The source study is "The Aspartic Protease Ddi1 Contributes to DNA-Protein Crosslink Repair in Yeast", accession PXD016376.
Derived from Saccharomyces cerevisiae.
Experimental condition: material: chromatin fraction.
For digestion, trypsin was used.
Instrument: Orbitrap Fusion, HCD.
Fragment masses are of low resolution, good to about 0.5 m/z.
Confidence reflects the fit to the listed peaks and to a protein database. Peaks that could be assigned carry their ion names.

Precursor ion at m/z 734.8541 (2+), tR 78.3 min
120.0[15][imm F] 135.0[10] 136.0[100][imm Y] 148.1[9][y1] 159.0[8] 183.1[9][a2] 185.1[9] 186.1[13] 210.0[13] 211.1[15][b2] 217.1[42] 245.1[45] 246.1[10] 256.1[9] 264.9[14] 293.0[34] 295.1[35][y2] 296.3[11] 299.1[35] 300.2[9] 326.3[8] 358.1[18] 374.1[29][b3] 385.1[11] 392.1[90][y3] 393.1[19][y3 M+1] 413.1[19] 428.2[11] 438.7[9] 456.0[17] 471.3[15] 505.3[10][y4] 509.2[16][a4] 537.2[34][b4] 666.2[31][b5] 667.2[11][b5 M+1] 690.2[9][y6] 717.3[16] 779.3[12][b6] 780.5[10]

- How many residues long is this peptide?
  It contains 12 residues.

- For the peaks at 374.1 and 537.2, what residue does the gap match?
  Peak-to-peak difference 163.1; matches tyrosine (Y), residue mass 163.1.

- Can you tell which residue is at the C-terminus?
  Glutamate, written E.

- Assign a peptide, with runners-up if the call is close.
  1. [-17.0265]-QVYYELGQIPFE	high

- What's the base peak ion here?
  m/z 136.0 is imm Y: the immonium ion of tyrosine.

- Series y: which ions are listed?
  y1, y2, y3, y4 and y6.

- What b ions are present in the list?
  b2, b3, b4, b5 and b6.